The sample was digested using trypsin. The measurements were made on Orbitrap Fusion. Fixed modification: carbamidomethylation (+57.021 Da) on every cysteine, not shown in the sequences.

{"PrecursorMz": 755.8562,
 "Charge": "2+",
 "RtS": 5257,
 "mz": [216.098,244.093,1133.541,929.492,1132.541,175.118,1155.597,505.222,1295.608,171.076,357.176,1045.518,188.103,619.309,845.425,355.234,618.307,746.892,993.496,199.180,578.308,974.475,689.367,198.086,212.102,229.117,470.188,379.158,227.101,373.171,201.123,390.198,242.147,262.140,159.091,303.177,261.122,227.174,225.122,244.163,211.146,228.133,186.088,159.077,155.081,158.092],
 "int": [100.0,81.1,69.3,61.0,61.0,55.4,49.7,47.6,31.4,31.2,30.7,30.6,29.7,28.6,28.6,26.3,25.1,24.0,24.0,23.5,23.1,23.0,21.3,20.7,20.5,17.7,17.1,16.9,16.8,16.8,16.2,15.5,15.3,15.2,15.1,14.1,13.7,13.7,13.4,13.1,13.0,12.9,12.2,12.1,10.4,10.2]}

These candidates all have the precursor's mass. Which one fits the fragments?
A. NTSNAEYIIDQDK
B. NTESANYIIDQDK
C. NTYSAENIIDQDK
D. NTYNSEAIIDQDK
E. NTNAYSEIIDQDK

Selected: C, NTYSAENIIDQDK. Count of matched b and y ions: 6 for A, 6 for B, 11 for C, 8 for D and 6 for E.

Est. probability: 0.99
Matched peaks: 188.10 -> a2 | 198.09 -> b2-H2O | 216.10 -> b2 | 262.14 -> y2 | 357.18 -> internal-ENI | 373.17 -> y3-NH3 | 379.16 -> b3 | 390.20 -> y3 | 505.22 -> y4 | 618.31 -> y5 | 845.43 -> y7 | 974.48 -> y8 | 1045.52 -> y9 | 1132.54 -> y10 | 1133.54 -> y10 isotope | 1295.61 -> y11